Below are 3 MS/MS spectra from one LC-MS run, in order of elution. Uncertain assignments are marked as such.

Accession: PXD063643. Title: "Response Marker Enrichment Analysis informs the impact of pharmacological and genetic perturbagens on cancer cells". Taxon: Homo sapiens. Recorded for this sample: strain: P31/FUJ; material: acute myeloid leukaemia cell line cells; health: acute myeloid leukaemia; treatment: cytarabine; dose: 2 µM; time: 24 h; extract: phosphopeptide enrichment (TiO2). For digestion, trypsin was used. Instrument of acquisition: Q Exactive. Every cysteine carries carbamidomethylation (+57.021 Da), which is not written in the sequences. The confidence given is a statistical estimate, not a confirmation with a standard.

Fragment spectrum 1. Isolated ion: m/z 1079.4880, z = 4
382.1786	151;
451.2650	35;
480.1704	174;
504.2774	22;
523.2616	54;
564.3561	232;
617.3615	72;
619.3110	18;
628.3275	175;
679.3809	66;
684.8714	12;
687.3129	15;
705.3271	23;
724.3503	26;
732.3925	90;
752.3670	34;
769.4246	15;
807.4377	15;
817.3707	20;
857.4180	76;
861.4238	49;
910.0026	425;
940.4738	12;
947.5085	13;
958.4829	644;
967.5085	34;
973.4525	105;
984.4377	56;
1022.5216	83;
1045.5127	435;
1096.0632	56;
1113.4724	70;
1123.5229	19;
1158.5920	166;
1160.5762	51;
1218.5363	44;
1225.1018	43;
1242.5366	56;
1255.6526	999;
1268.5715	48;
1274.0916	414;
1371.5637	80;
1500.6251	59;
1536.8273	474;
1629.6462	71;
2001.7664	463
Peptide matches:
#1 SS[Phospho]PQPPEGLTEM[Oxidation]EEEEEEEQDPGKPALPLSPEDLESLR, probability 0.70
#2 S[Phospho]SPQPPEGLTEM[Oxidation]EEEEEEEQDPGKPALPLSPEDLESLR, probability 0.15
#3 something else, probability 0.15
Localization is not certain.
Source protein: Interleukin-17 receptor A (IL17RA, Q96F46) | Protein's organism: Homo sapiens
Annotated peaks under the best match:
504.2774  y4
617.3615  y5
732.3925  y6
861.4238  y7
958.4829  y8
1045.5127  y9
523.2616  y9^2
1158.5920  y10
1255.6526  y11
628.3275  y11^2
684.8714  y12^2
1536.8273  y14
910.0026  y17^2
967.5085  y18^2
1096.0632  y20^2
1160.5762  y21^2
1225.1018  y22^2
940.4738  y8-18
705.3271  b7-98
451.2650  int. PGKPA

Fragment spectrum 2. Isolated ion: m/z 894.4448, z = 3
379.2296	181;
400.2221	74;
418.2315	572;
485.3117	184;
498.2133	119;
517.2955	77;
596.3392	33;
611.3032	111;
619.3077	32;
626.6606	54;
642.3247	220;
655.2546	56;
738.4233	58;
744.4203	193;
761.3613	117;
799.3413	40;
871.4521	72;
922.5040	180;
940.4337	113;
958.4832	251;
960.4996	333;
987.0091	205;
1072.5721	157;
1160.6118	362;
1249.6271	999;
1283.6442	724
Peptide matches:
#1 IS[Phospho]DAELEAELEKLSLSEGGLVPSSK, probability 0.90
Chemical formula: C112H190N27O46P | Source protein: Charged multivesicular body protein 7 (CHMP7, Q8WUX9) | Protein's organism: Homo sapiens | Stretches of unproven order: I1-L6, A8-L13, S14-L15, S16-E17, G18-L20, P22-K25
Annotated peaks:
418.2315  y4
517.2955  y5
744.4203  y8
960.4996  y10
1160.6118  y12
922.5040  y18^2
987.0091  y19^2
761.3613  b13^2
400.2221  y4-18
498.2133  b5-98
611.3032  b6-98
940.4337  b9-98

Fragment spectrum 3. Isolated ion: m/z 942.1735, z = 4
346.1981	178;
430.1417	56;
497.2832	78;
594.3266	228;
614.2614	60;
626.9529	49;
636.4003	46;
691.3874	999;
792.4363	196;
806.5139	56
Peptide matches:
#1 VVNPLIGLLGEYGGDS[Phospho]DYEEEEEEEQTPPPQPR, probability 0.20
#2 VVNPLIGLLGEYGGDSDY[Phospho]EEEEEEEQTPPPQPR, probability 0.20
#3 VVNPLIGLLGEY[Phospho]GGDSDYEEEEEEEQTPPPQPR, probability 0.20
#4 something else, probability 0.40
Localization is not certain.
Annotated peaks under the best match:
497.2832  y4
691.3874  y6
346.1981  y6^2
792.4363  y7
806.5139  b8